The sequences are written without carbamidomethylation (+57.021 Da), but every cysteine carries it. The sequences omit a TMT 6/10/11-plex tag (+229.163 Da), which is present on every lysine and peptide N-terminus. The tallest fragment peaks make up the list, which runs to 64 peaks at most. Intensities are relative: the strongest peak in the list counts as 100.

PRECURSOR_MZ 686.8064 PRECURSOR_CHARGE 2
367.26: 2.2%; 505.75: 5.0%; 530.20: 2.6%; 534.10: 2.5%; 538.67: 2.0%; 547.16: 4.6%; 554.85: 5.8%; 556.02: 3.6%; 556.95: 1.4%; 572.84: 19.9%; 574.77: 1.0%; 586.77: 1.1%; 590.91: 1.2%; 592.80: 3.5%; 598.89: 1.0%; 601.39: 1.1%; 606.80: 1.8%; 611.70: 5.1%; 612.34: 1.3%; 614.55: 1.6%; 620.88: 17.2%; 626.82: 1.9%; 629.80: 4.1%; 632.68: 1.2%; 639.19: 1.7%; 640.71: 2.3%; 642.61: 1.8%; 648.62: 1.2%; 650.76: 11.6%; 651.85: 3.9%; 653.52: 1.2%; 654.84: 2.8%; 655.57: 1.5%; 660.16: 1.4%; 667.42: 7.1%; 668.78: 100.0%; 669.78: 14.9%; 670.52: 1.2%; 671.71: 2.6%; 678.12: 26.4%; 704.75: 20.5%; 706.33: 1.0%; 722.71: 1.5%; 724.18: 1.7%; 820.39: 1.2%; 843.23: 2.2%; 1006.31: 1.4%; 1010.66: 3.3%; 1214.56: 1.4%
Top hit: HYHGGNDTEN, probability 99%
Modifications: only the fixed ones
Formula: C54[13C]4H82N17[15N]O21
Theoretical neutral mass: 1371.6006 Da
Error: -1.7 ppm
Intensity explained: 21%
Backbone bonds with an ion: 5 of 9
Neutral mass: 1371.598 Da
Cleavage: one end was not made by the enzyme
Fragment assignments:
ion	m/z
y8	843.23
b1	367.26
b2	530.20
b3	667.42
b7	1010.66
b7 2+	505.75
b9 2+	620.88
precursor-H2O 2+	678.12

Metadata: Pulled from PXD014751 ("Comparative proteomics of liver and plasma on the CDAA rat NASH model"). Sample from Rattus norvegicus. Liver homogenised, or plasma depleted of six abundant proteins; SDS denaturation, TCEP/iodoacetamide, acetone precipitation, trypsin/LysC digest, TMT labelling, high-pH reversed-phase fractionation into 8 fractions; nanoLC C18 75 cm, Orbitrap Fusion Lumos SPS-MS3. Sample conditions: strain: Han Wistar (RjHan:WI); time: 12 weeks on diet; diet: CDAA and CSAA animals mixed in one TMT plex. The sample was digested using trypsin. The mass spectrometer used was Orbitrap Fusion Lumos, with CID as the fragmentation method. Fragments were measured at unit resolution, so match them within 0.5 m/z.